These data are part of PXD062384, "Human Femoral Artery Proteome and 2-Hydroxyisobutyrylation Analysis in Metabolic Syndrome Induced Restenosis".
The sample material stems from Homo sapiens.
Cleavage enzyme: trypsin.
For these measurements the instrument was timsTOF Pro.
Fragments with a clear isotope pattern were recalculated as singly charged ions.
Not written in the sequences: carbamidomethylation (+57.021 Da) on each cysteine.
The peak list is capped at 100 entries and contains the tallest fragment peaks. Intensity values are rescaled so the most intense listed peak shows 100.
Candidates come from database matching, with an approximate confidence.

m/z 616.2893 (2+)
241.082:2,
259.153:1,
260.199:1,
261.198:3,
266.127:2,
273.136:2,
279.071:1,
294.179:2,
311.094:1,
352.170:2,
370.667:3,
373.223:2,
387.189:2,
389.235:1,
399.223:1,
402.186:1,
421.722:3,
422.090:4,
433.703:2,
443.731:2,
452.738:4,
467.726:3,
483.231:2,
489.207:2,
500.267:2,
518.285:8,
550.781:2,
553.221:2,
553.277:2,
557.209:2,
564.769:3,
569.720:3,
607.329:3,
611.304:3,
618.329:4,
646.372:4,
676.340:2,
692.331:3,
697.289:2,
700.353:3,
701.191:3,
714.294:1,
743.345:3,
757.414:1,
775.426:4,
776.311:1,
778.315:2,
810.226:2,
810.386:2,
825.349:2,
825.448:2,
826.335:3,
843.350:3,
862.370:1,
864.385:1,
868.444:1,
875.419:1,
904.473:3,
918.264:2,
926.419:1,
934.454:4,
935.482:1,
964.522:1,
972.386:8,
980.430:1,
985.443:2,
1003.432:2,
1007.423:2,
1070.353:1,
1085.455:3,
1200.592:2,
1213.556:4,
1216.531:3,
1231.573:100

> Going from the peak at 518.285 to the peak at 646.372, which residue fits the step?
Here the gap is 128.087, a match for lysine (K) with its residue mass of 128.095.

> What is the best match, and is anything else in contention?
[Gln->pyro-Glu]-QTDEEKEELK, 0.99

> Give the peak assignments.
* 260.199 = y2 +LK
* 389.235 = y3 +E
* 518.285 = y4 +E
* 646.372 = y5 +K
* 775.426 = y6 +E
* 904.473 = y7 +E
* 452.738 = y7++
* 714.294 = b6
* 843.350 = b7 +E
* 972.386 = b8 +E
* 1085.455 = b9 +L
* 500.267 = y4-H2O
* 757.414 = y6-H2O
* 443.731 = y7-H2O++
* 311.094 = b3-NH3
* 1231.573 = precursor

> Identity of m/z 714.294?
m/z 714.294 corresponds to b6, i.e. the first 6 residues (QTDEEK), charge 1+.

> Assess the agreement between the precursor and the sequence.
The theoretical value, m/z 616.2881, yields a relative error of +2.0 ppm.

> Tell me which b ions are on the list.
b6, b7, b8 and b9.

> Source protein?
Adipocyte enhancer-binding protein 1 (AEBP1, Q8IUX7), residues 331 to 340.